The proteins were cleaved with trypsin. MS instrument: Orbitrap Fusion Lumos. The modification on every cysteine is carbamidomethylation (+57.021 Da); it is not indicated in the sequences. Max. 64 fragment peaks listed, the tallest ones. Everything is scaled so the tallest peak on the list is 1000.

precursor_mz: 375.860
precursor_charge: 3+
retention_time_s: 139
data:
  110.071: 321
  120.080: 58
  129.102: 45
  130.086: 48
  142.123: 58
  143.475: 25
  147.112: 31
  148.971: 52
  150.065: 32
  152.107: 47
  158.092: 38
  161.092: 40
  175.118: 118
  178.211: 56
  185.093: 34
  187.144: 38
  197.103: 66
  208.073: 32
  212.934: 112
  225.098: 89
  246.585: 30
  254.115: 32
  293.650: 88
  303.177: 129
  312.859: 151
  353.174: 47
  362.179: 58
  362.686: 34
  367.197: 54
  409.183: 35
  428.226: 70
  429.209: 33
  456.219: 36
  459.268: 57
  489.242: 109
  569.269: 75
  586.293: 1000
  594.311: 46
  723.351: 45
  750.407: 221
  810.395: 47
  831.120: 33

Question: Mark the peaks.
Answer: 175.118 = y1 +R, 303.177 = y2 +Q, 489.242 = y4 +GE, 586.293 = y5 +P, 293.650 = y5(2+), 723.351 = y6 +H, 362.179 = y6(2+), 456.219 = y8(2+) +TS, 158.092 = y1-NH3, 569.269 = y5-NH3, 353.174 = y6-H2O(2+), 187.144 = a2, 197.103 = internal SH-CO, 225.098 = internal SH, 110.071 = immonium H

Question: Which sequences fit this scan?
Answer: LTTSHPGEQR (secure)

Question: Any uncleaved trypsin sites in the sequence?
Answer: No, none.

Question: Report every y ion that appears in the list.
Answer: y1, y2, y4, y5, y6 and y8.

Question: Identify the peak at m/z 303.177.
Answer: It is y2 at m/z 303.177: the last 2 residues (QR), charge 1+.